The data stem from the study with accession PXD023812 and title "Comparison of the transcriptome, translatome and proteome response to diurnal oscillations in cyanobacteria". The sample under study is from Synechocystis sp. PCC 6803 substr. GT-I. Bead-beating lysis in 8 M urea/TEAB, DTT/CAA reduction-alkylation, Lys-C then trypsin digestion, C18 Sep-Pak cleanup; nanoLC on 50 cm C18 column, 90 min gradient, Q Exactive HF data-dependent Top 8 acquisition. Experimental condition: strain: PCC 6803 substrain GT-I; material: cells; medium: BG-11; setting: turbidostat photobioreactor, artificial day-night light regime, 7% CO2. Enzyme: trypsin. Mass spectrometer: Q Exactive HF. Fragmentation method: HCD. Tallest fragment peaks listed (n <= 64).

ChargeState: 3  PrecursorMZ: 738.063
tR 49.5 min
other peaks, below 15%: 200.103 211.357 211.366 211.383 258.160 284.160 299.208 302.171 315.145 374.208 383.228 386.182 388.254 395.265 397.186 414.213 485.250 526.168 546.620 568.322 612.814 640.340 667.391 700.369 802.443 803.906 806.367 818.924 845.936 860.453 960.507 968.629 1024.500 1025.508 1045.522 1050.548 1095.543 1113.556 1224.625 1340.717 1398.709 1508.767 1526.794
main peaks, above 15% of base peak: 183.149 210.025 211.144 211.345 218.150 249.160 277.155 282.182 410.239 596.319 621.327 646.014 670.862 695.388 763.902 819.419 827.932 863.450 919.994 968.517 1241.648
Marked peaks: 218.150 -> y2 | 388.254 -> y4 | 802.443 -> y7 | 1045.522 -> y9 | 1241.648 -> y11 | 621.327 -> y11²⁺ | 1340.717 -> y12 | 670.862 -> y12²⁺ | 1526.794 -> y13 | 763.902 -> y13²⁺ | 827.932 -> y14²⁺ | 863.450 -> y15²⁺ | 919.994 -> y16²⁺ | 968.517 -> y17²⁺ | 646.014 -> y17³⁺ | 700.369 -> y18³⁺ | 277.155 -> b2 | 374.208 -> b3 | 1224.625 -> y11-NH3 | 612.814 -> y11-NH3²⁺ | 818.924 -> y14-H2O²⁺ | 819.419 -> y14-NH3²⁺ | 249.160 -> a2 | 183.149 -> internal-PL-CO | 200.103 -> internal-AQ | 211.144 -> internal-PL | 282.182 -> internal-PLA | 315.145 -> internal-QW | 386.182 -> internal-AQW | 410.239 -> internal-PLAQ | 414.213 -> internal-QWV | 485.250 -> internal-AQWV | 596.319 -> internal-PLAQW | 695.388 -> internal-PLAQWV
Leading candidate: IYPLAQWVPVQDREEGIAK - 99%
Modified residues: none; Calculated mass: 2211.1688 Da; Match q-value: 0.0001; Source protein: Sll0064 protein (sll0064, Q55146); Position in protein: 169-187; Taxon: Synechocystis sp.; Order taken from the database: P9-V10, Q11-D12, R13-E15, G16-I17, A18-K19